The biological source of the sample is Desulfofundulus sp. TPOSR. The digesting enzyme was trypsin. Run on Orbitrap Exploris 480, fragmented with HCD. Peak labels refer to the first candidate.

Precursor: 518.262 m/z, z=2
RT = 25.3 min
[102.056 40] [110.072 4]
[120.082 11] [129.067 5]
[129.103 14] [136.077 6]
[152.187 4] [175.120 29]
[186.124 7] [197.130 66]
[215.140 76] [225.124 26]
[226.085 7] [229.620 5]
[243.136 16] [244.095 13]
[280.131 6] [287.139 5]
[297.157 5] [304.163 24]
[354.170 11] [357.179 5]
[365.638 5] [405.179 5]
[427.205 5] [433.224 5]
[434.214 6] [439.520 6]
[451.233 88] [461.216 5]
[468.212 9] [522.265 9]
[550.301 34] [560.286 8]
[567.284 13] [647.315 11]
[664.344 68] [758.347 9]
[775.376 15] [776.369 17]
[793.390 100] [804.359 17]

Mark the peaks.
102.06 -> a1, 120.08 -> imm F, 175.12 -> y1, 215.14 -> a2, 225.12 -> b2-H2O, 226.09 -> EN-H2O internal, 243.14 -> b2, 244.10 -> EN internal, 287.14 -> y2-NH3, 304.16 -> y2, 354.17 -> b3-H2O, 357.18 -> LEN internal, 433.22 -> y3-H2O, 434.21 -> y3-NH3, 451.23 -> y3, 468.21 -> b4-H2O, 550.30 -> y4, 567.28 -> b5-H2O, 647.32 -> y5-NH3, 664.34 -> y5, 775.38 -> y6-H2O, 776.37 -> y6-NH3, 793.39 -> y6

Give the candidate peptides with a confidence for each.
ELENVFER, 0.99